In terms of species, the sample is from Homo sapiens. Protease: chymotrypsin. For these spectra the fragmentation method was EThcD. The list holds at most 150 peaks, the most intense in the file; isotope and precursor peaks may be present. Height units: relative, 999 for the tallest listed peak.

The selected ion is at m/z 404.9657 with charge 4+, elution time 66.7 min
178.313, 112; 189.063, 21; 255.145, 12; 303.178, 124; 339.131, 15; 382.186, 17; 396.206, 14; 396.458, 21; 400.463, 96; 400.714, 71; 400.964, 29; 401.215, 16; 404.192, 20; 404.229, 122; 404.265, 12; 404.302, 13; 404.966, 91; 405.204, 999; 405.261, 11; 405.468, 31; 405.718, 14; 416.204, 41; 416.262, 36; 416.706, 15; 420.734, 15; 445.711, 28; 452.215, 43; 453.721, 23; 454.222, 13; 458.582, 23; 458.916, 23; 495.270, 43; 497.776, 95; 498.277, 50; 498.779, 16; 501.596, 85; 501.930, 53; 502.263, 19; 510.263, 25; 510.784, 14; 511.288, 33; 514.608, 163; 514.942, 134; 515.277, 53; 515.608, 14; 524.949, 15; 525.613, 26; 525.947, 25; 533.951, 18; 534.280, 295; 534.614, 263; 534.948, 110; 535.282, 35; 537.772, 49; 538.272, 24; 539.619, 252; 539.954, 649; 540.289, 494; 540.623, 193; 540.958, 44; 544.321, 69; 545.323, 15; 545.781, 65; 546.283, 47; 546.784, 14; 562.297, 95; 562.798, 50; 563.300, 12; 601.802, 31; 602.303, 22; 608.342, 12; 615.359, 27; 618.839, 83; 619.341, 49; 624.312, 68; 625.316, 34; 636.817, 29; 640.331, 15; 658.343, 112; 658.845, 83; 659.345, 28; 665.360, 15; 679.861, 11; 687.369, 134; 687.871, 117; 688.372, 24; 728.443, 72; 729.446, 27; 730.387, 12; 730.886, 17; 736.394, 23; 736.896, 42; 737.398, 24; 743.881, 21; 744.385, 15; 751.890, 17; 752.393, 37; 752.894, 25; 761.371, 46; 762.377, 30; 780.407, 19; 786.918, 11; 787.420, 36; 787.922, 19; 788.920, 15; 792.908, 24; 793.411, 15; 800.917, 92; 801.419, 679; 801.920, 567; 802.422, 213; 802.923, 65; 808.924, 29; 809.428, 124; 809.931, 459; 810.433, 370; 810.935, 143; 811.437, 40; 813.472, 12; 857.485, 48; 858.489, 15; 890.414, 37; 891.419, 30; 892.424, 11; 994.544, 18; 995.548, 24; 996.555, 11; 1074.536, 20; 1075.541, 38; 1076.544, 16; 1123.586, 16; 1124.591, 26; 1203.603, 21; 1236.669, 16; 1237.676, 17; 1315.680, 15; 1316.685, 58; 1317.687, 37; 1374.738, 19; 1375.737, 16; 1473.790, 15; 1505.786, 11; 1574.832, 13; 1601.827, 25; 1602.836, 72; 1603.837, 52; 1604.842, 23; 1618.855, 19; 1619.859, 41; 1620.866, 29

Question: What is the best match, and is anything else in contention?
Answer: ERLQAIEHELHEL
Conf.: high, 99%

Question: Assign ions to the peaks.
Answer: 255.15: b4-H2O^2+, 303.18: c2, 382.19: z3, 400.46: prec-H2O^4+, 400.71: prec-H2O^4+ isotope, 400.96: prec-H2O^4+ 2nd isotope, 401.22: prec-H2O^4+ 3rd isotope, 404.97: prec^4+, 416.26: c3, 420.73: b7^2+, 445.71: z7^2+, 453.72: y7^2+, 454.22: y7^2+ isotope, 458.58: c11^3+, 458.92: c11^3+ isotope, 495.27: z4, 497.78: c8^2+, 498.28: c8^2+ isotope, 498.78: c8^2+ 2nd isotope, 501.60: c12^3+, 501.93: c12^3+ isotope, 502.26: c12^3+ 2nd isotope, 510.26: y8^2+, 511.29: y4, 539.62: prec^3+, 544.32: c4, 545.32: c4 isotope, 545.78: y9^2+, 546.28: y9^2+ isotope, 546.78: y9^2+ 2nd isotope, 562.30: c9^2+, 562.80: c9^2+ isotope, 563.30: c9^2+ 2nd isotope, 601.80: z10^2+, 602.30: z10^2+ isotope, 615.36: c5, 618.84: c10^2+, 619.34: c10^2+ isotope, 624.31: z5, 625.32: z5+H, 640.33: y5, 658.34: z11^2+, 658.85: z11^2+ isotope, 659.35: z11^2+ 2nd isotope, 687.37: c11^2+, 687.87: c11^2+ isotope, 688.37: c11^2+ 2nd isotope, 728.44: c6, 729.45: c6 isotope, 736.39: z12^2+, 751.89: c12^2+, 761.37: z6, 762.38: z6+H, 808.92: prec^2+, 857.49: c7, 858.49: c7 isotope, 890.41: z7, 891.42: z7+H, 892.42: z7+H isotope, 994.54: c8, 1074.54: z9, 1075.54: z9+H, 1076.54: z9+H isotope, 1123.59: c9, 1203.60: z10+H, 1236.67: c10, 1237.68: c10 isotope, 1315.68: z11, 1316.69: z11+H, 1317.69: z11+H isotope

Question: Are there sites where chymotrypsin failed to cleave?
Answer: The enzyme failed to cut after L3 and L10, giving a count of 2.

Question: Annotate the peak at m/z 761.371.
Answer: Ion z6 is the peak at m/z 761.371: the last 6 residues (HELHEL), charge 1+.

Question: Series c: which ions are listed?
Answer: c2, c3, c4, c5, c6, c7, c8, c9, c10, c11 and c12.

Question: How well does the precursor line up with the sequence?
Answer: Compared with the calculated m/z (404.9652), the error amounts to +1.2 ppm.